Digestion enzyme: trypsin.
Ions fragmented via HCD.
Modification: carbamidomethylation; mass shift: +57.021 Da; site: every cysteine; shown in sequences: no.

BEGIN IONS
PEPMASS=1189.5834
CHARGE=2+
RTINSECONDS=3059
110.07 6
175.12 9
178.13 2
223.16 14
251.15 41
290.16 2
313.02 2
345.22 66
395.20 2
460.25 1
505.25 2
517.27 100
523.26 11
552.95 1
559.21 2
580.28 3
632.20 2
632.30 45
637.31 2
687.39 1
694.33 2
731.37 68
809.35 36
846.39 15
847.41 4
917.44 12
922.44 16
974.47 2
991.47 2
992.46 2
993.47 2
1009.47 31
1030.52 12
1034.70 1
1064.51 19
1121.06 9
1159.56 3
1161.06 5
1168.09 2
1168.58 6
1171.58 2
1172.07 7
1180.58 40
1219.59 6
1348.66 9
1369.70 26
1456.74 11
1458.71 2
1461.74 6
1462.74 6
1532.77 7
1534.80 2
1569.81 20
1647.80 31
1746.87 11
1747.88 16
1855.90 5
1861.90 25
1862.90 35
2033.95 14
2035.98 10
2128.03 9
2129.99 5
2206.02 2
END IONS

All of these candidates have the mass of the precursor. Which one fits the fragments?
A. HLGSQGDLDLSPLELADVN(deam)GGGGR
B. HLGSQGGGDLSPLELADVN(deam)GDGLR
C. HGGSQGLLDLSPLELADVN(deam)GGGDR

Option: B; peptide: HLGSQGGGDLSPLELADVN(deam)GDGLR. The b and y ion matches total 10 for A, 34 for B and 4 for C.

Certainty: confident
Fragment assignments:
110.07	H immonium
175.12	y1
223.16	a2
251.15	b2
290.16	b3-H2O
345.22	y3
395.20	b4
460.25	y4
505.25	b5-H2O
517.27	y5
523.26	b5
580.28	b6
632.30	y6
637.31	b7
694.33	b8
731.37	y7
809.35	b9
846.39	y8
917.44	y9
922.44	b10
991.47	b11-H2O
992.46	b11-NH3
1009.47	b11
1030.52	y10
1064.51	y22^2
1121.06	y23^2
1159.56	y11
1180.58	parent-H2O^2
1219.59	b13
1348.66	b14
1369.70	y13
1456.74	y14
1461.74	b15
1462.74	b15 13C
1532.77	b16
1569.81	y15
1647.80	b17
1746.87	b18
1747.88	b18 13C
1855.90	y19
1861.90	b19
1862.90	b19 13C
2033.95	b21
2128.03	y22